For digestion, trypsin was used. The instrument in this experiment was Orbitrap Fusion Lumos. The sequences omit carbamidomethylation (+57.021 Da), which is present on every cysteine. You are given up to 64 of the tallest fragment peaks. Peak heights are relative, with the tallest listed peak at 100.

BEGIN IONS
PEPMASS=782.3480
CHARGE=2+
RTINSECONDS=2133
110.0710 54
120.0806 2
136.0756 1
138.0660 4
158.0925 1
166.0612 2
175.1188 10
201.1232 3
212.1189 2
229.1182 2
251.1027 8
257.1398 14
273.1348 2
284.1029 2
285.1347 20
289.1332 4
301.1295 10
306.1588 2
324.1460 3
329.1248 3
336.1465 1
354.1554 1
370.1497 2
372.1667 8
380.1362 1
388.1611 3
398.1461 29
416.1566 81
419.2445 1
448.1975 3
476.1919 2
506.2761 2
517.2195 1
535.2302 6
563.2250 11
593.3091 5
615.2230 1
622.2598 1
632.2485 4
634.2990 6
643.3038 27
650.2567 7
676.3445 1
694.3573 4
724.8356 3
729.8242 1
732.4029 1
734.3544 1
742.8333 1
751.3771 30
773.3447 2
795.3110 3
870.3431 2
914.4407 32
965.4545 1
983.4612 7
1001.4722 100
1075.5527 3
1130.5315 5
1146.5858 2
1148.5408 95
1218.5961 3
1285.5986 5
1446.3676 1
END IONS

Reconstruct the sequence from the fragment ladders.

The precursor m/z of 782.3480 at charge 2+ translates to a neutral mass of 1562.681 Da.

y series, C-terminal end first, starting from the mass of water plus a proton (19.018):
y1 175.1188: +156.1010 = R
y2 306.1588: +131.0400 = M
y3 419.2445: +113.0857 = L/I
y4 506.2761: +87.0316 = S
y5 593.3091: +87.0330 = S
y6 694.3573: +101.0482 = T
y7 751.3771: +57.0198 = G
y8 914.4407: +163.0636 = Y
y9 1001.4722: +87.0315 = S
y10 1148.5408: +147.0686 = F
y11 1285.5986: +137.0578 = H
MH+ exceeds the last y ion by 278.09, corresponding to a gap (could be D + Y, or F + M, or M + M(+15.99), in either order)

b-ion series, N-terminus onward, starting at 1.007 (a proton):
b(n) 416.1566: +415.1493 = a gap (residues unknown)
b(n) 563.2250: +147.0684 = F
b(n) 650.2567: +87.0317 = S
b(n) 870.3431: +220.0864 = a gap (could be G + Y, in either order)

These singly charged ions give only part of the sequence: {278.09}HFSYGTSSLMR. Leu and Ile weigh the same, so both are written L.

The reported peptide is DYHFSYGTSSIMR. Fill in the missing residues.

278.09: DY, 278.090 by calculation
Total: 1562.682 Da calculated, 1562.681 Da from the precursor.

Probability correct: 0.99
What each peak is: 1001.4722 y9; 1148.5408 y10; 416.1566 b3; 110.0710 imm. H; 914.4407 y8; 751.3771 y7; 398.1461 b3-H2O; 643.3038 y11++; 285.1347 HF internal; 257.1398 HF-CO internal; 563.2250 b4; 175.1188 y1; 301.1295 YH internal; 251.1027 a2; 372.1667 HFS internal; 650.2567 b5; 983.4612 y9-H2O; 535.2302 a4; 634.2990 y11-H2O++; 1130.5315 y10-H2O; 593.3091 y5; 1285.5986 y11; 694.3573 y6; 632.2485 b5-H2O; 289.1332 y2-NH3; 201.1232 SI internal; 448.1975 YHF internal; 724.8356 y12++; 795.3110 b6-H2O; 388.1611 a3; 306.1588 y2; 506.2761 y4; 773.3447 parent-H2O++; 273.1348 YH-CO internal; 870.3431 b7; 120.0806 imm. F; 354.1554 HFS-H2O internal; 419.2445 y3; 136.0756 imm. Y; 622.2598 a5; 158.0925 y1-NH3; 734.3544 y7-NH3; 676.3445 y6-H2O